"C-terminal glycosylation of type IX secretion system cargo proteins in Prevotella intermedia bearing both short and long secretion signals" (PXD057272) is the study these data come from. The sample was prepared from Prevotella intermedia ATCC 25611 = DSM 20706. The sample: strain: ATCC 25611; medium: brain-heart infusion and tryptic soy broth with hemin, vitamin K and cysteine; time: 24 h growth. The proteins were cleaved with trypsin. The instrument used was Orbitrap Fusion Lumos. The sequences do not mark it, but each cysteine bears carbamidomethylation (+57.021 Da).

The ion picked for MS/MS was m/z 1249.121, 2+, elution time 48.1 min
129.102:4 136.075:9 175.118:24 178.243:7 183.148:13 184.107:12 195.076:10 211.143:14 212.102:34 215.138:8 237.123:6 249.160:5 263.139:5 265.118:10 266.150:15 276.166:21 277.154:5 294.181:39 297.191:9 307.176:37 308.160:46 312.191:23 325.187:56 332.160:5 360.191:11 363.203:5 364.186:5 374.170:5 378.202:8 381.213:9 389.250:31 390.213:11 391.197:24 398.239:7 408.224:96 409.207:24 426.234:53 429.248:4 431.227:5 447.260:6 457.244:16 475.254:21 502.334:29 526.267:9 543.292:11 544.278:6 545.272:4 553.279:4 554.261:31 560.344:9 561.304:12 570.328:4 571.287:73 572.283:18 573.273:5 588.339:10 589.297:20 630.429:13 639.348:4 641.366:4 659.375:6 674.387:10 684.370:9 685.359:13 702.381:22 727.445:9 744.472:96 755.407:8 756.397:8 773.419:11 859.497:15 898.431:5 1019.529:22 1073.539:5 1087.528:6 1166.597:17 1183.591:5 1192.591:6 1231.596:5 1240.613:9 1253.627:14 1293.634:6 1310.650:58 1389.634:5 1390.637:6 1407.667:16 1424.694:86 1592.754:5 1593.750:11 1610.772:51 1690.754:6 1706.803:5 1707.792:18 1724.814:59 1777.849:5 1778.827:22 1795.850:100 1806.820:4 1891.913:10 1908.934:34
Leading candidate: NPLTYIANWNGSFCDNKLLTR
How sure: 99%
Mods: only the fixed ones | Molecular formula: C111H169N31O33S | Calculated mass: 2496.2220 Da | Share of listed intensity explained: 85% | Bond coverage: 19 of 20 | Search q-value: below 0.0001 | Precursor neutral mass: 2496.227 Da | Order not fixed by the main ion series: N1-P2
Matched peaks:
136.075,imm. Y
175.118,y1+
183.148,PL-CO internal
184.107,a2+
195.076,b2-NH3+
211.143,PL internal
212.102,b2+
215.138,LT internal
237.123,TY-CO internal
249.160,YI-CO internal
265.118,TY internal
276.166,y2+
277.154,YI internal
294.181,PLT-H2O internal
297.191,a3+
307.176,b3-H2O+
308.160,b3-NH3+
312.191,PLT internal
325.187,b3+
360.191,LTY-H2O internal
378.202,LTY internal
389.250,y3+
398.239,a4+
408.224,b4-H2O+
409.207,b4-NH3+
426.234,b4+
475.254,PLTY internal
502.334,y4+
561.304,a5+
571.287,b5-H2O+
588.339,PLTYI internal
589.297,b5+
630.429,y5+
659.375,PLTYIA internal
674.387,a6+
684.370,b6-H2O+
685.359,b6-NH3+
702.381,b6+
727.445,y6-NH3+
744.472,y6+
755.407,b7-H2O+
756.397,b7-NH3+
773.419,b7+
859.497,y7+
898.431,y15++
1019.529,y8+
1073.539,b9+
1166.597,y9+
1183.591,y20-NH3++
1240.613,precursor-NH3++
1253.627,y10+
1293.634,y11-NH3+
1310.650,y11+
1407.667,y12-NH3+
1424.694,y12+
1592.754,y13-H2O+
1593.750,y13-NH3+
1610.772,y13+
1706.803,y14-H2O+
1707.792,y14-NH3+
1724.814,y14+
1777.849,y15-H2O+
1778.827,y15-NH3+
1795.850,y15+
1891.913,y16-NH3+
1908.934,y16+